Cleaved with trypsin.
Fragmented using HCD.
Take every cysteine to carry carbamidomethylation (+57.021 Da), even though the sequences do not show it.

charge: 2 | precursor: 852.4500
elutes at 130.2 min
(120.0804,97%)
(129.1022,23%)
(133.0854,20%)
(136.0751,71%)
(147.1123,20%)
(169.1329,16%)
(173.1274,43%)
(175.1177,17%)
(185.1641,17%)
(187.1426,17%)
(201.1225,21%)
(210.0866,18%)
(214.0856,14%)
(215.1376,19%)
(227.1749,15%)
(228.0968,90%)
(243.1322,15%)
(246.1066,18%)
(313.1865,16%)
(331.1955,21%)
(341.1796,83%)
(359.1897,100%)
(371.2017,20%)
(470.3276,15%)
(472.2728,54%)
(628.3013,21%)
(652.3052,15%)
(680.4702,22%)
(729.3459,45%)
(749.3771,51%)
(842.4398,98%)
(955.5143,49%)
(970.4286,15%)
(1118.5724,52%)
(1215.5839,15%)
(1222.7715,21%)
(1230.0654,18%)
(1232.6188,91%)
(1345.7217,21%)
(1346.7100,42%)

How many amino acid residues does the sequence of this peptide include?
It has 14 residues.

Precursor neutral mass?
Mass (neutral) 1702.885 Da, computed as (m/z − 1.00728) × 2.

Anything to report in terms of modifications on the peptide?
Yes, this peptide carries carbamylation on the N-terminus.

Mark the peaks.
147.1123 = y1 +K; 371.2017 = y3 +HS; 628.3013 = y5 +EQ; 729.3459 = y6 +T; 955.5143 = y8 +IL; 1118.5724 = y9 +Y; 1232.6188 = y10 +N; 246.1066 = b2 +(carb)-TT; 359.1897 = b3 +L; 472.2728 = b4 +L; 749.3771 = b6 +NY; 129.1022 = y1-18; 1215.5839 = y10-17; 228.0968 = b2-18; 341.1796 = b3-18; 331.1955 = a3; 187.1426 = int TL-28; 215.1376 = int TL; 227.1749 = int LL; 136.0751 = immonium Y

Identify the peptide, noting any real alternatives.
(carb)-TTLLNYILTEQHSK
Confidence: 99%

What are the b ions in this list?
b2, b3, b4 and b6.

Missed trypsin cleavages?
Missed sites: 0.

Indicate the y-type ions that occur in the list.
y1, y3, y5, y6, y8, y9 and y10.

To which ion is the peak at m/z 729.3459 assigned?
Peak m/z 729.3459 -> y6: the last 6 residues (TEQHSK), charge 1+.